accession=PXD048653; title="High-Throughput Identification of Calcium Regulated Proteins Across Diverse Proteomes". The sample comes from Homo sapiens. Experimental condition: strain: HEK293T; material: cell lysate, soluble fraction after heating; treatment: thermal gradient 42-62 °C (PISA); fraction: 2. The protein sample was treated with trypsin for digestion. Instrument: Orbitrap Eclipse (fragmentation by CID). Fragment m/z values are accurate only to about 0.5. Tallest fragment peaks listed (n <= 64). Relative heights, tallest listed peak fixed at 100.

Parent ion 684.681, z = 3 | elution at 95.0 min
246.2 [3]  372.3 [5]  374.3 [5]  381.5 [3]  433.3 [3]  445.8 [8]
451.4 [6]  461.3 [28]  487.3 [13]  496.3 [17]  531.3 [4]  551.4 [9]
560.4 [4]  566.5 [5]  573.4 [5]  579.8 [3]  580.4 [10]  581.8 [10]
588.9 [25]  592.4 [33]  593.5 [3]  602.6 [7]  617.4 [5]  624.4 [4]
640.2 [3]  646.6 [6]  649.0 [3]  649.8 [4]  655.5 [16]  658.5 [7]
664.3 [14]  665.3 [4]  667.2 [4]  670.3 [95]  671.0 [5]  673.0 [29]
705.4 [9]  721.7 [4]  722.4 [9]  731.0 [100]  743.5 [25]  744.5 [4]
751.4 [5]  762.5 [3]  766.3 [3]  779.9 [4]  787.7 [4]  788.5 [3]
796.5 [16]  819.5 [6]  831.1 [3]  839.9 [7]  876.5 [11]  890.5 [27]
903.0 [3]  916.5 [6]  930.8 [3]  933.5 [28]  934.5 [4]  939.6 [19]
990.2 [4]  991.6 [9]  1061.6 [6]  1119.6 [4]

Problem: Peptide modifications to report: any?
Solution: Yes, namely a TMTpro tag on the N-terminus.

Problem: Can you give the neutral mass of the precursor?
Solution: Neutral mass: 2051.021 Da; formula: (m/z − 1.00728) × 3.

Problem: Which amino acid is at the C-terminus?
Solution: Arginine (R)

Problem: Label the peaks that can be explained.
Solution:
* 246.2 = y2 +AR
* 374.3 = y3 +Q
* 461.3 = y4 +S
* 592.4 = y5 +M
* 705.4 = y6 +L
* 819.5 = y7 +N
* 876.5 = y8 +G
* 933.5 = y9 +G
* 1061.6 = y10 +Q
* 531.3 = y10^2
* 581.8 = y11^2 +T
* 655.5 = y12^2 +F
* 433.3 = b1 +[TMTpro]-Q
* 580.4 = b2 +F
* 743.5 = b3 +Y
* 890.5 = b4 +F
* 445.8 = b4^2
* 991.6 = b5 +T
* 496.3 = b5^2
* 1119.6 = b6 +Q
* 588.9 = b7^2 +G
* 617.4 = b8^2 +G
* 731.0 = b10^2 +NL
* 796.5 = b11^2 +M
* 839.9 = b12^2 +S
* 939.6 = b14^2 +QA
* 916.5 = y9-NH3
* 593.5 = y5+i
* 744.5 = b3+i
* 934.5 = y9+i

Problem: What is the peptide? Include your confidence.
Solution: [TMTpro]-QFYFTQGGNLMSQAR (very strong, 99%)